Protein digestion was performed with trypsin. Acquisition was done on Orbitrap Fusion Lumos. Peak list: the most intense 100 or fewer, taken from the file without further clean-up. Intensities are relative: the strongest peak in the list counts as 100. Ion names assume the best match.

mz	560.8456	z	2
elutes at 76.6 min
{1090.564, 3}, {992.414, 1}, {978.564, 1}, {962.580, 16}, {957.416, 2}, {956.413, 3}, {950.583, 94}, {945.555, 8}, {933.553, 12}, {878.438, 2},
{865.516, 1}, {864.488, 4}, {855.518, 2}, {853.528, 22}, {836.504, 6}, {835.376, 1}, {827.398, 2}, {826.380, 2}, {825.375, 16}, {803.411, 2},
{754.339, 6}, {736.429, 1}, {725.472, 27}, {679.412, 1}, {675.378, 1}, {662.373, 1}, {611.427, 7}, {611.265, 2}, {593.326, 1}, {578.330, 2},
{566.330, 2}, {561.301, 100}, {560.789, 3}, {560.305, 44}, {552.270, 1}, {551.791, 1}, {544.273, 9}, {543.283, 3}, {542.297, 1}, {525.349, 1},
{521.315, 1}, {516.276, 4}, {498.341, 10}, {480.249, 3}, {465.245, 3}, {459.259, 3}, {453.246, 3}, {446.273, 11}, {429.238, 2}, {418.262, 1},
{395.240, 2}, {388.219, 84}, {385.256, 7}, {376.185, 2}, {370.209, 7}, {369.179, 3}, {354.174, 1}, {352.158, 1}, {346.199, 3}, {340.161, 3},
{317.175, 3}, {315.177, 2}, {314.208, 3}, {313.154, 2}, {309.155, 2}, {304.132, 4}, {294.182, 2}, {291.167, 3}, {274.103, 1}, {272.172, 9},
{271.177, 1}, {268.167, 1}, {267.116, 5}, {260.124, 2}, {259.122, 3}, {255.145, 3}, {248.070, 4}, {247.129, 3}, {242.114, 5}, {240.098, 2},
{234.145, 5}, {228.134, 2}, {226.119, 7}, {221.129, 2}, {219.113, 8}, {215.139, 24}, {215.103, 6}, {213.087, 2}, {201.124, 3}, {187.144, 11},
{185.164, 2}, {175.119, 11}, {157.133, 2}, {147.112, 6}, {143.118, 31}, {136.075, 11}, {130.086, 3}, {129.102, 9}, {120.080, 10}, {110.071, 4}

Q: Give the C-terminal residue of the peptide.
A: Arginine (R).

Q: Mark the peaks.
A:
| m/z | ion |
|---|---|
| 175.119 | y1 +R |
| 272.172 | y2 +P |
| 385.256 | y3 +L |
| 498.341 | y4 +L |
| 611.427 | y5 +L |
| 725.472 | y6 +N |
| 853.528 | y7 +Q |
| 950.583 | y8 +P |
| 268.167 | b2 +(+57.02)-LP |
| 736.429 | b6 |
| 255.145 | y2-NH3 |
| 836.504 | y7-NH3 |
| 933.553 | y8-NH3 |
| 143.118 | a1 |
| 340.161 | int PQN |
| 453.246 | int PQNL |
| 566.330 | int PQNLL |
| 679.412 | int PQNLLL |

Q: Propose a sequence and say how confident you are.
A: (+57.02)-LPQNLLLPR
Estimated confidence: probable

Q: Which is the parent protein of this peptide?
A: Hemocyanin C-terminal domain-containing protein (g.40490, A0A1B6F4M6, Cuerna arida), residues 141 to 149.